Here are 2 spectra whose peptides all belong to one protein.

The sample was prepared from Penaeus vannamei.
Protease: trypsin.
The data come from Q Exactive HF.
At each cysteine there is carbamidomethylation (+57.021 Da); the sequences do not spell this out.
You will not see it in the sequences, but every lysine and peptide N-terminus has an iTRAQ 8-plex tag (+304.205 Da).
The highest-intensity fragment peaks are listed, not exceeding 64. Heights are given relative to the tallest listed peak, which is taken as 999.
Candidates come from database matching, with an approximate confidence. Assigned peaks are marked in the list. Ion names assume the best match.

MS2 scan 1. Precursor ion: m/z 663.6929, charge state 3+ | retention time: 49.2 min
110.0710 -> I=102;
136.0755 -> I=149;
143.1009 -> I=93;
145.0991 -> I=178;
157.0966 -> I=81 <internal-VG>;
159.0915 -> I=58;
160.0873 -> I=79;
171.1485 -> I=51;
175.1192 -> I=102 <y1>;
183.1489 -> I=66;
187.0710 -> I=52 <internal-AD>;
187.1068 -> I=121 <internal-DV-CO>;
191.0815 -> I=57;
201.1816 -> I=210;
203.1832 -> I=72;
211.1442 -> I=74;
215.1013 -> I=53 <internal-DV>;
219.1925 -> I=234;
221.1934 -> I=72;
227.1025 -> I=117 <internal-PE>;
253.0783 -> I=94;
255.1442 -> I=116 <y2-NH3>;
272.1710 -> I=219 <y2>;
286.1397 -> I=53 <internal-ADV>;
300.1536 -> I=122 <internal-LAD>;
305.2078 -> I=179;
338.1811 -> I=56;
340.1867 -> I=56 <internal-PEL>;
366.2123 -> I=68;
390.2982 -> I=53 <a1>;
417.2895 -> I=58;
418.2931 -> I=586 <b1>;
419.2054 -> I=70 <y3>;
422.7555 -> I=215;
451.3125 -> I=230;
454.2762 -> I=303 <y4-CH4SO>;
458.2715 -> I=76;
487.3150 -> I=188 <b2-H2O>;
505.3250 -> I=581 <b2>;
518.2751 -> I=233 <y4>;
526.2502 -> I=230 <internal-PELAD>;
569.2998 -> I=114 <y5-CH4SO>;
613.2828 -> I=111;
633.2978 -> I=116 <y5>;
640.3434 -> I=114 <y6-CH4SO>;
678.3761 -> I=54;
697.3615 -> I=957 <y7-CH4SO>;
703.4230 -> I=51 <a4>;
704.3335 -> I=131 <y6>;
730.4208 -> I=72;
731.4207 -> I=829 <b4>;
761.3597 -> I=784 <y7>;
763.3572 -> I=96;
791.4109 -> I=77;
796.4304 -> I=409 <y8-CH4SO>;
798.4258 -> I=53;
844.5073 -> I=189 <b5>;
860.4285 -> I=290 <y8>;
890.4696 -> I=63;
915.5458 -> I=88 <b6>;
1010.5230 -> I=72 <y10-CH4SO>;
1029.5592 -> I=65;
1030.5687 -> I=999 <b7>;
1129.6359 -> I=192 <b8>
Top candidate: LSPELADVVGADVM[Oxidation]PR
Match confidence: confident

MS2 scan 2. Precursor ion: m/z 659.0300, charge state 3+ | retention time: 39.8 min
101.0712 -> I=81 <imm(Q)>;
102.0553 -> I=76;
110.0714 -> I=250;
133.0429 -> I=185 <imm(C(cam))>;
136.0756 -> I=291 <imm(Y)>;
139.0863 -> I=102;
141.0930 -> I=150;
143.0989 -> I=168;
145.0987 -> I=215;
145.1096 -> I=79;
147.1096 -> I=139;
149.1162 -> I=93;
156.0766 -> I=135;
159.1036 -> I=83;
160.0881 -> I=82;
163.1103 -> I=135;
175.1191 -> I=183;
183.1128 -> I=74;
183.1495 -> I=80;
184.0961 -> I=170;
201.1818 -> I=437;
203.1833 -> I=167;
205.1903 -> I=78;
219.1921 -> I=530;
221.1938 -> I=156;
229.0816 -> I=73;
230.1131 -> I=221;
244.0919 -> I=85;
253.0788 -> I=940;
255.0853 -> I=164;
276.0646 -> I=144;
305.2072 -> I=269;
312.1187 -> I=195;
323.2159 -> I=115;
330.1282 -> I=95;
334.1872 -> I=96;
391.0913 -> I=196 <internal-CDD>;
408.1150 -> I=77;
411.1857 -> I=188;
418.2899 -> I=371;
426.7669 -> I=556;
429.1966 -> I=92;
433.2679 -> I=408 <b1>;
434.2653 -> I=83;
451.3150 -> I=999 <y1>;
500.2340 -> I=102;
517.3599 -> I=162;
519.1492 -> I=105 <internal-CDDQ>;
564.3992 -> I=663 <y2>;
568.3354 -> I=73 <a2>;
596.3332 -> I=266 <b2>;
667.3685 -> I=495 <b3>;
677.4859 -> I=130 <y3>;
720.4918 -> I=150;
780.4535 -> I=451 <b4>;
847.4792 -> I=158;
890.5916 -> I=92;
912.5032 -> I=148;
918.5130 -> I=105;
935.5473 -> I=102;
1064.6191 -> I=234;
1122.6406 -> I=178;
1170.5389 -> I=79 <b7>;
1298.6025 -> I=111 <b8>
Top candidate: QYAICDDQLLK
Match confidence: confident

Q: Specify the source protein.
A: Activation factor subunit spp27 (C7M84_007448, A0A423TC50).

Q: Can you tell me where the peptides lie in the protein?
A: LSPELADVVGADVMPR (146-161), QYAICDDQLLK (184-194).

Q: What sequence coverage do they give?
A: Coverage: 27 of 218 residues, 12%.